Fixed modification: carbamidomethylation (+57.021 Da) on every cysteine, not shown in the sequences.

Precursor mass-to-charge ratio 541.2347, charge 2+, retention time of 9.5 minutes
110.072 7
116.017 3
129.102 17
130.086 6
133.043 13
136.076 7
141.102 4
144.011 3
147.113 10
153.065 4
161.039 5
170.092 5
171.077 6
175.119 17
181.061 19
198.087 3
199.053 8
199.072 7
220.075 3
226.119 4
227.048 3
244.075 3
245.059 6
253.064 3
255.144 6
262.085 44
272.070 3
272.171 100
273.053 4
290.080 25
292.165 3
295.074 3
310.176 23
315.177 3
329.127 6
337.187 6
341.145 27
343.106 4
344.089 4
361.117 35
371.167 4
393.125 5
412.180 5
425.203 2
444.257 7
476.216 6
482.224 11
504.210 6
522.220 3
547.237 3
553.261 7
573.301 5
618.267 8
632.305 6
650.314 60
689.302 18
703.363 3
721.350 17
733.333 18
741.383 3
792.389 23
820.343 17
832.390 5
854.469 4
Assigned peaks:
mz,ion
650.314,y6
262.085,a2
361.117,b3
341.145,internal PAGD
290.080,b2
792.389,y8
310.176,y2
721.350,y7
129.102,y1-H2O
133.043,a1
482.224,y4
147.113,y1
553.261,y5
136.076,Y immonium
130.086,y1-NH3
504.210,internal PAGDY
632.305,y6-H2O
226.119,internal PAG
343.106,b3-H2O
272.070,b2-H2O
292.165,y2-H2O
425.203,y3
Best candidate: CEAAPAGDYK
Probability correct: 99%
PTMs: only the fixed ones
Formula: C45H68N12O17S
Bonds covered: 8 of 9
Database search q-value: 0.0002
Organism: Apis mellifera
Order not fixed by the main ion series: C1-E2
Likely interfering peptide: NM[Oxidation]MAACDPR, 2+, precursor 541.22. Ions: y1 175.119, y2 272.171, b3 393.125, y5 618.267, y6 689.302, y7 820.343

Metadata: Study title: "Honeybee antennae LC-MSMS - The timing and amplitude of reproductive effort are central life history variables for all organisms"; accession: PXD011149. The analysed material came from Apis mellifera. The digesting enzyme was trypsin. MS instrument: Q Exactive.